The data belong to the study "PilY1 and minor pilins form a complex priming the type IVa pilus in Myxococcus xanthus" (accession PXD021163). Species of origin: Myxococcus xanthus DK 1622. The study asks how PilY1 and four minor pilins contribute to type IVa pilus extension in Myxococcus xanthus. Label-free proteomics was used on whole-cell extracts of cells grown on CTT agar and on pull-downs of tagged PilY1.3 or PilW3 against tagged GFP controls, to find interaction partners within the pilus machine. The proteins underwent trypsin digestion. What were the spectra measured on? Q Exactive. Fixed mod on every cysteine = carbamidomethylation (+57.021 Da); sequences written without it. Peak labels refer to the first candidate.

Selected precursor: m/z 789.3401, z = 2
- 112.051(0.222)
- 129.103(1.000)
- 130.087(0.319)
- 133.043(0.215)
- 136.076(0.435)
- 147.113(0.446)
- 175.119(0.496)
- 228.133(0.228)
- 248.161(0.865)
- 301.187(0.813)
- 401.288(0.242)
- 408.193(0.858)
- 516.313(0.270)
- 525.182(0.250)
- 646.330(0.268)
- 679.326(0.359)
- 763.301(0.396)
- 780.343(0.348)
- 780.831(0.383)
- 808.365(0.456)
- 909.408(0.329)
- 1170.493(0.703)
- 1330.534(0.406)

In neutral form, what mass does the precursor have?
By the relation M = (m/z − 1.00728) × 2, M is 1576.666 Da.

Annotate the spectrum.
ion	m/z
y1-H2O	129.103
y2	248.161
y3	408.193
b9	1170.493
b6	808.365
y1	147.113
immonium Y	136.076
b10	1330.534
p-NH3^2	780.831
b5	679.326
p-H2O^2	780.343
b7	909.408
y1-NH3	130.087
immonium C(cam)	133.043

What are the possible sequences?
RYEVMETCTCTK [secure, 99%]